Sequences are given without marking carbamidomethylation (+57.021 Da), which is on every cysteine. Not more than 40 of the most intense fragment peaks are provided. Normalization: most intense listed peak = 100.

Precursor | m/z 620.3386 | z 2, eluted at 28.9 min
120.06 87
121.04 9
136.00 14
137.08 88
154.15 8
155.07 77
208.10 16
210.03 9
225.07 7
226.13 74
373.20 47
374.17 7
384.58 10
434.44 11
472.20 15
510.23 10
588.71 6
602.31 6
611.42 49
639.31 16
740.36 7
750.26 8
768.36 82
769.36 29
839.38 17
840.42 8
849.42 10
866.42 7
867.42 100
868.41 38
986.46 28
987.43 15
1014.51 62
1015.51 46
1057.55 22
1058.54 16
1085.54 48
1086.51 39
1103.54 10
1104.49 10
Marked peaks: y1 = 155.07, y2 = 226.13, y3 = 373.20, y4 = 472.20, b4 = 510.23, b5 = 639.31, b6 = 768.36, b6(2+) = 384.58, b7 = 867.42, b7(2+) = 434.44, b8 = 1014.51, b9 = 1085.54, y1-H2O = 137.08, y2-H2O = 208.10, b6-H2O = 750.26, b7-H2O = 849.42, a6 = 740.36, a7 = 839.38, a8 = 986.46, a9 = 1057.55, p-H2O(2+) = 611.42, Imm-F = 120.06, y3 13C = 374.17, b6 13C = 769.36, b7 13C = 868.41, b8 13C = 1015.51, b9 13C = 1086.51
Rank 1: R[Label:13C(6)15N(4)]LTEEEVFAK[Label:13C(6)15N(2)]
Est. probability: 99%
Molecular formula: C42[13C]12H88N8[15N]6O18; Theoretical neutral mass: 1238.6626 Da; Bonds covered: 6 of 9; Protein match: 5'-3' exoribonuclease 1 (XRN1, P22147); Protein's organism: Saccharomyces cerevisiae; Observed mass: 1238.663 Da

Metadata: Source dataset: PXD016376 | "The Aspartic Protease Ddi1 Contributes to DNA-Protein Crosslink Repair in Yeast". Sampled organism(s): Saccharomyces cerevisiae. Recorded for this sample: material: chromatin fraction. Digestion: trypsin. Which instrument and fragmentation? Orbitrap Fusion and HCD. Low-resolution MS/MS; allow 0.5 m/z on fragment masses.